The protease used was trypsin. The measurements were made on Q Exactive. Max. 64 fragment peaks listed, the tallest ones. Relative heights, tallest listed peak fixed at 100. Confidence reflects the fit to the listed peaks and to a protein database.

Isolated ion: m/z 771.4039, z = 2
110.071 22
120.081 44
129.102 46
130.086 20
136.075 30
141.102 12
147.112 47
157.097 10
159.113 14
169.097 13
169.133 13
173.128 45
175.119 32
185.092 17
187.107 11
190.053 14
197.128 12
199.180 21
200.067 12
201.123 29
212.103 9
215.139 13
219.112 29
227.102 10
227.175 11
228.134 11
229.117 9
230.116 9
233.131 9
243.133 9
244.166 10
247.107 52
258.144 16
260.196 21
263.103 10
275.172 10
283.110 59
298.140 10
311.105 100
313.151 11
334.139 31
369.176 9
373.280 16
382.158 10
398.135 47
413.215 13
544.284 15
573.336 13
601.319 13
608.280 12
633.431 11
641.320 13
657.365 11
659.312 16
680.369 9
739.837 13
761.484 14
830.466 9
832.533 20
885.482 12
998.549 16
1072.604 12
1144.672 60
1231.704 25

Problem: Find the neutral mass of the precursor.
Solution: Applying (m/z − 1.00728) × 2 yields 1540.793 Da.

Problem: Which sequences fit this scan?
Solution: M[Oxidation]YSPSQAGAFILIK
Match confidence: 0.99
Competing matches: none found

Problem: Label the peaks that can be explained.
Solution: immonium F (120.081), y1-H2O (129.102), y1-NH3 (130.086), immonium Y (136.075), y1 (147.112), b2-CH4SO (247.107), y2 (260.196), a2 (283.110), b2 (311.105), int PSQ (313.151), b3-CH4SO (334.139), y3 (373.280), b3 (398.135), y5 (633.431), y7 (761.484), y8 (832.533), y11 (1144.672), y12 (1231.704)

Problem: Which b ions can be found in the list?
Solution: b2 and b3.

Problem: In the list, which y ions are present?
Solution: y1, y2, y3, y5, y7, y8, y11 and y12.